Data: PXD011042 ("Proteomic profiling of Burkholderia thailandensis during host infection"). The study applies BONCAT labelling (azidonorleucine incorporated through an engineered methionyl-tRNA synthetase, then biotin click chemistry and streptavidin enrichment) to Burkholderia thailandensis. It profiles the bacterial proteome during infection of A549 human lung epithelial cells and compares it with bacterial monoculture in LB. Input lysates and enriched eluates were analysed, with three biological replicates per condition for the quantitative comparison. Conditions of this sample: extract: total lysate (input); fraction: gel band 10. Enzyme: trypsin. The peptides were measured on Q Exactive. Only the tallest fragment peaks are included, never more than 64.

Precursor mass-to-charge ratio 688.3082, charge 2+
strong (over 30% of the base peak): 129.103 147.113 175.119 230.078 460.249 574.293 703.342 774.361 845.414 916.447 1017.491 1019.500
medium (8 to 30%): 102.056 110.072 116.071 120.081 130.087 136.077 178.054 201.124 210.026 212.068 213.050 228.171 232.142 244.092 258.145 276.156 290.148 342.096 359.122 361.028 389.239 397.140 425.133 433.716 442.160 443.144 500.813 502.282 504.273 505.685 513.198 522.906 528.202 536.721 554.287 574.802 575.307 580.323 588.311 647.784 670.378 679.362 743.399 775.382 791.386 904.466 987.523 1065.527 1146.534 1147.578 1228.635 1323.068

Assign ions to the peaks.
175.119 = y1 +R, 290.148 = y2 +D, 460.249 = y4 +AV, 588.311 = y5 +Q, 703.342 = y6 +D, 774.361 = y7 +A, 845.414 = y8 +A, 916.447 = y9 +A, 1017.491 = y10 +T, 1146.534 = y11 +E, 230.078 = b2 +DN, 359.122 = b3 +E, 212.068 = b2-H2O, 213.050 = b2-NH3, 342.096 = b3-NH3, 442.160 = b4-H2O, 443.144 = b4-NH3, 513.198 = b5-H2O, 244.092 = internal NE, 102.056 = immonium E

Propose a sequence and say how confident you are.
1) DNETAAADQAVDR | very strong

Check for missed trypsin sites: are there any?
Count: 0.

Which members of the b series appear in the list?
b2 and b3.